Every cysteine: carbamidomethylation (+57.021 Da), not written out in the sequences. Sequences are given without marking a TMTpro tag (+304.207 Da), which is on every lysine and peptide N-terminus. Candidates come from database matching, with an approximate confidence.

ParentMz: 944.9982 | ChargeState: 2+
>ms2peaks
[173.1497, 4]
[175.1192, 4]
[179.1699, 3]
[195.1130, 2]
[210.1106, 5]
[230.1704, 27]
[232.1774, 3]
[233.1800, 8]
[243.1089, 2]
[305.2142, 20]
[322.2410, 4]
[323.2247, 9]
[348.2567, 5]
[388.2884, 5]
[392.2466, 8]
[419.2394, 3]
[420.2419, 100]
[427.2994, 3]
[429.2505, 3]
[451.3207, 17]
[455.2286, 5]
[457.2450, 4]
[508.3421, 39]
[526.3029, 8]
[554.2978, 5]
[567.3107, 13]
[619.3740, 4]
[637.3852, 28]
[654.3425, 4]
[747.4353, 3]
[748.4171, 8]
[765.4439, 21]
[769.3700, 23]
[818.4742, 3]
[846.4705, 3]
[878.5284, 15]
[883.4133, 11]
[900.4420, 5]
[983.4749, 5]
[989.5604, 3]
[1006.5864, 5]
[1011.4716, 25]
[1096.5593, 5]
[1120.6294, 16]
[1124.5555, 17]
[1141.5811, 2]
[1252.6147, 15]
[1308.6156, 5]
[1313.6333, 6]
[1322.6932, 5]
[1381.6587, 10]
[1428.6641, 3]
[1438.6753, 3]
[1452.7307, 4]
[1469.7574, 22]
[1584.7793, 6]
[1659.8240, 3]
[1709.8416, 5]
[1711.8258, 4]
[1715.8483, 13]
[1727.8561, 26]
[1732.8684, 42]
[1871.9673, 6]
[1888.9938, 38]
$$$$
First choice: N[Deamidated]FSDNQLQEGK
P(correct): 0.99
Chemical formula: C69[13C]14H131N17[15N]4O28
Monoisotopic mass: 1887.9824 Da
Precursor mass error: -0.3 ppm
Backbone bonds with an ion: 10 of 10
From protein: Transgelin-2 (TAGLN2, P37802)
Location: 161-171
Observed mass: 1887.982 Da
Labelled peaks:
y1 451.3207
y2 508.3421
y3 637.3852
y4 765.4439
y5 878.5284
y6 1006.5864
y7 1120.6294
y9 1322.6932
y10 1469.7574
b1 420.2419
b2 567.3107
b3 654.3425
b4 769.3700
b5 883.4133
b6 1011.4716
b7 1124.5555
b8 1252.6147
b9 1381.6587
b10 1438.6753
y3-H2O 619.3740
y4-H2O 747.4353
y4-NH3 748.4171
y6-NH3 989.5604
y10-NH3 1452.7307
a1 392.2466
a6 983.4749
a7 1096.5593
prec 1888.9938
internal NQ 243.1089
whole tag 305.2142

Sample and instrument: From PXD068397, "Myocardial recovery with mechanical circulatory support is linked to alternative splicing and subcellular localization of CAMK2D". This sample is of Homo sapiens origin. Proteins were proteolysed with trypsin. The spectra were recorded on Q Exactive HF-X. Fragments with a clear isotope pattern were recalculated as singly charged ions.